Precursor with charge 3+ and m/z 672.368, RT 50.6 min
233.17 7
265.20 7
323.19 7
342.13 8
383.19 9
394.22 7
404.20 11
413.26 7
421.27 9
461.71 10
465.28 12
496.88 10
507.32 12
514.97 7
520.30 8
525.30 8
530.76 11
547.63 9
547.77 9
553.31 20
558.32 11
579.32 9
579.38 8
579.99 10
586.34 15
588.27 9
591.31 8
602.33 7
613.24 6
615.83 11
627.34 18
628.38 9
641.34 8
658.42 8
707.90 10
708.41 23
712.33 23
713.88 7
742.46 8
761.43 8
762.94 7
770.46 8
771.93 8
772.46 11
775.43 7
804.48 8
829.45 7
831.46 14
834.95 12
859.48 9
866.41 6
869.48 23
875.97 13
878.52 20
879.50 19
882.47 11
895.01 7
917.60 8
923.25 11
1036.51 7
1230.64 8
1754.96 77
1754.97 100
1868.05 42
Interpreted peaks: 323.19 = y6^2+ | 413.26 = y3-NH3 | 558.32 = y10^2+ | 615.83 = y11^2+ | 707.90 = y13^2+ | 762.94 = y14-H2O^2+ | 771.93 = y14^2+ | 829.45 = y15^2+ | 869.48 = y16-NH3^2+ | 882.47 = b8-H2O | 1230.64 = y11 | 1754.96 = y16 | 1868.05 = y17
Suggested sequence: FLPDKAIDLIDEAGSRVR
Chance of being right: 0.90
Mods: none; Bond coverage: 8 of 17; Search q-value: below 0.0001; Observed mass: 2014.082 Da; Order not fixed by the main ion series: A6-I7, L9-E12, A13-R18

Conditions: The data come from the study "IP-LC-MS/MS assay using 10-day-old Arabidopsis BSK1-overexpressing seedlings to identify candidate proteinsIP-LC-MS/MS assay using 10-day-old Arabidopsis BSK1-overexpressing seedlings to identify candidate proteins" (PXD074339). Species of origin: Arabidopsis thaliana. Sample conditions: material: seedlings; time: 10 days; extract: anti-GFP immunoprecipitation. The protein sample was treated with trypsin for digestion. The mass spectrometer used was timsTOF Pro, with CID as the fragmentation method.